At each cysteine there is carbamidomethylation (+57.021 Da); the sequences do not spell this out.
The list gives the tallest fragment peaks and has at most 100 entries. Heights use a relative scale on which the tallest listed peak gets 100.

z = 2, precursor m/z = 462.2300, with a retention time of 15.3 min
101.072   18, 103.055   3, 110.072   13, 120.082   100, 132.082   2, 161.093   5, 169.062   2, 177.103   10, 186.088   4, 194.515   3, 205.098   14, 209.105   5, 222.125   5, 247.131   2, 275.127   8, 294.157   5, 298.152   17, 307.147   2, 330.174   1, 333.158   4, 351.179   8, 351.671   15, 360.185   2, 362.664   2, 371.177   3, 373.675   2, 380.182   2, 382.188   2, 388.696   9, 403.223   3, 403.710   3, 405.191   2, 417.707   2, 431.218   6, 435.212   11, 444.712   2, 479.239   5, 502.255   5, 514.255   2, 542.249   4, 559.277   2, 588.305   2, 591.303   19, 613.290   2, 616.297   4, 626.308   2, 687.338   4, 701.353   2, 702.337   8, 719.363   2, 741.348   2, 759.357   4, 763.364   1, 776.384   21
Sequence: FGQGVHHAA
P(correct): 99%
Mods: none
Molecular formula: C41H58N14O11
Calculated mass: 922.4409 Da
Precursor mass error: +4.9 ppm
Explained intensity: 81%
Cleavages seen: 7 of 8
Protein: Suprabasin (SBSN, Q6UWP8)
Species: Homo sapiens
Order taken from the database: G4-V5
Marked peaks:
101.072: immonium Q
110.072: immonium H
120.082: immonium F
161.093: y2
177.103: a2
186.088: internal GQ
205.098: b2
209.105: internal HA
247.131: internal HH-CO
275.127: internal HH
294.157: internal GVH
298.152: y3
333.158: b3
351.671: y7-NH3^2+
360.185: y7^2+
373.675: b7-NH3^2+
380.182: y8-NH3^2+
382.188: b7^2+
388.696: y8^2+
417.707: b8^2+
431.218: internal GVHH
435.212: y4
591.303: y6
626.308: b6
702.337: y7-NH3
719.363: y7
759.357: y8-NH3
763.364: b7
776.384: y8

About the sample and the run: The sample originates from Homo sapiens. Conditions of this sample: material: saliva; clinical group: healthy; fraction: 7. These are HCD spectra.